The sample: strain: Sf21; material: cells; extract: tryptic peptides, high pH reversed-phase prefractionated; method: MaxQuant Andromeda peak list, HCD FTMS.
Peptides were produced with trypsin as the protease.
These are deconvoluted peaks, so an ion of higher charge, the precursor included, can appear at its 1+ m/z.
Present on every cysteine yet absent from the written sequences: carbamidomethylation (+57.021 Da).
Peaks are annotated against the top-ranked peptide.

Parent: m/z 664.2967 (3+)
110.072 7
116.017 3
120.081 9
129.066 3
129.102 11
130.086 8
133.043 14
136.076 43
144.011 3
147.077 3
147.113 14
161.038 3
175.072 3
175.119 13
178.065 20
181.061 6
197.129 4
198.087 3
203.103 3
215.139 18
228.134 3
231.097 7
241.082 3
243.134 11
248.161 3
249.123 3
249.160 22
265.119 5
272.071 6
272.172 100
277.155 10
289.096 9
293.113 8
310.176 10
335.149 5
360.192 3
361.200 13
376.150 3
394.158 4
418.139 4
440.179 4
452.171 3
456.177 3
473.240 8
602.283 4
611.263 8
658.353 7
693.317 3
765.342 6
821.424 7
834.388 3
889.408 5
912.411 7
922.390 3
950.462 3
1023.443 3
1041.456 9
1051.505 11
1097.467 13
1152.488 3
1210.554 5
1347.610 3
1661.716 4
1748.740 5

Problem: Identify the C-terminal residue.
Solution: R (arginine).

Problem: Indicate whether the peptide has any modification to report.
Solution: No modification to report.

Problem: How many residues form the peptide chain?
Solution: The peptide has 17 residues.

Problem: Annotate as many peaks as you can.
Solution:
110.072  imm(H)
120.081  imm(F)
133.043  imm(C(cam))
175.119  y1
215.139  a2
243.134  b2
335.149  y2
611.263  y4
1097.467  y9
1210.554  y10
1347.610  y11
1661.716  y14
1748.740  y15

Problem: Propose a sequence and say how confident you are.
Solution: LESPCGHIGESNVFECR
Conf.: near certain

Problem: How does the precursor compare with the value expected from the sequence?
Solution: Calculated m/z: 664.2964; error: +0.5 ppm.

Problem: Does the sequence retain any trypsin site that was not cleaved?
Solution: There are none.